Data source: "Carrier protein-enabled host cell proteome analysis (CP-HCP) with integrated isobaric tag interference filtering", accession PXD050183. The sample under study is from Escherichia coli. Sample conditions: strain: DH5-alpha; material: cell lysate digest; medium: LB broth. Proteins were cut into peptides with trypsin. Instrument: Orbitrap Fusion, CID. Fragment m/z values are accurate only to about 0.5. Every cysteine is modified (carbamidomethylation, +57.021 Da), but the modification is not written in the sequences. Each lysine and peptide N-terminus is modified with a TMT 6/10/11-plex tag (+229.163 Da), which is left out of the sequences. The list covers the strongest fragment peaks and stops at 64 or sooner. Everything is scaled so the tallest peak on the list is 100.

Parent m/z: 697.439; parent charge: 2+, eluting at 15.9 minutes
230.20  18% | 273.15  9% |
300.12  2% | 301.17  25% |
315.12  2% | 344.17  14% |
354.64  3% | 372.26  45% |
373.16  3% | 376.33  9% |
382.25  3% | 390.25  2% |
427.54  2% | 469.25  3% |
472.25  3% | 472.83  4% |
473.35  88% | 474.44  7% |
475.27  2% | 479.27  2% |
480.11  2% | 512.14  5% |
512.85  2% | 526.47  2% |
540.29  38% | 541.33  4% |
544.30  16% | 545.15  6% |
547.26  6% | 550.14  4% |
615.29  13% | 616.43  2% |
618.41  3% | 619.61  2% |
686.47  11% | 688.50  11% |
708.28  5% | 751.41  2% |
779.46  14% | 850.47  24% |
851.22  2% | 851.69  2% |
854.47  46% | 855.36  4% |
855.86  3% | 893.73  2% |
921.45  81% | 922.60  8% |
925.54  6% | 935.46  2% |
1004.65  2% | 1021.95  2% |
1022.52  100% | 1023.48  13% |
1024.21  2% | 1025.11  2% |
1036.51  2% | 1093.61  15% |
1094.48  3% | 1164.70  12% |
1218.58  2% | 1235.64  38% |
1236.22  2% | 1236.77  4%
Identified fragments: y1 +K (376.33); y2 +P (473.35); y3 +A (544.30); y4 +A (615.29); y5 +A (686.47); y7 +PA (854.47); y8 +A (925.54); y9 +P (1022.52); y10 +A (1093.61); y10++ (547.26); b1 +A (301.17); b2 +A (372.26); b3 +P (469.25); b4 +A (540.29); b6 +PA (708.28); b7 +A (779.46); b8 +A (850.47); b9 +A (921.45); a1 (273.15); a2 (344.17); a7 (751.41); p-H2O++ (688.50); b2 13C (373.16); y2 13C (474.44); b4 13C (541.33); y3 13C (545.15); y4 13C (616.43); y7 13C (855.36); b9 13C (922.60); y9 13C (1023.48); y10 13C (1094.48)
Match: AAPAPAAAAPK 0.99
Calculated mass: 1392.8495 Da; Explained intensity: 82%; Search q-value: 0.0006; Observed mass: 1392.863 Da